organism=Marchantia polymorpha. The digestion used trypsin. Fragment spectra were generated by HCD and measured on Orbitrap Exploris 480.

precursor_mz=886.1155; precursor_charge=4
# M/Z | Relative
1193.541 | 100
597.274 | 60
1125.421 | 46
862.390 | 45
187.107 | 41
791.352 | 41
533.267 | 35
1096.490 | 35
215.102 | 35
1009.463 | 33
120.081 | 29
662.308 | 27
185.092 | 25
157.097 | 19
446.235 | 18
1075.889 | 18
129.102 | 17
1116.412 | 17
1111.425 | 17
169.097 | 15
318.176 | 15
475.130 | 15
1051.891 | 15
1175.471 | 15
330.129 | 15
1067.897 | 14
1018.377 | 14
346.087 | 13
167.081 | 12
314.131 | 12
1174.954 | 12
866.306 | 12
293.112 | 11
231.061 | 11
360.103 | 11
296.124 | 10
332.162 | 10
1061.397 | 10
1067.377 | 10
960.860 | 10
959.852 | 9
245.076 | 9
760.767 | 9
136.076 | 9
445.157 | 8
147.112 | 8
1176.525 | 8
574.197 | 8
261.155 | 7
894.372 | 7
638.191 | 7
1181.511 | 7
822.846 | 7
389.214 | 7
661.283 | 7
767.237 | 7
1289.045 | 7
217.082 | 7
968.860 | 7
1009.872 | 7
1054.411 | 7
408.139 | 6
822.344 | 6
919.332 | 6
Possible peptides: {"VDDDEYEVSESVDVESTPSEVPSFAEESGAGNK + a calcium ion in place of two protons (+37.947 Da) (site open)": "90%"}
Marked peaks: immonium F = 120.08; y1-H2O = 129.10; immonium Y = 136.08; y1 = 147.11; internal-PS-CO = 157.10; internal-PS-H2O = 167.08; internal-PS = 185.09; a2 = 187.11; b2 = 215.10; internal-SE = 217.08; internal-DD = 231.06; internal-DE = 245.08; y2 = 261.16; internal-EY = 293.11; y3 = 318.18; b3 = 330.13; internal-PSF = 332.16; internal-DDD = 346.09; internal-DDE = 360.10; y4 = 389.21; internal-DEY = 408.14; b4 = 445.16; y5 = 446.24; internal-DDDE = 475.13; y6 = 533.27; b5 = 574.20; y12++ = 597.27; internal-PSFAEE = 661.28; y7 = 662.31; y8 = 791.35; y9 = 862.39; b7 = 866.31; y10 = 1009.46; y11 = 1096.49; y12-NH3 = 1176.53; y12 = 1193.54; y25++ = 1289.05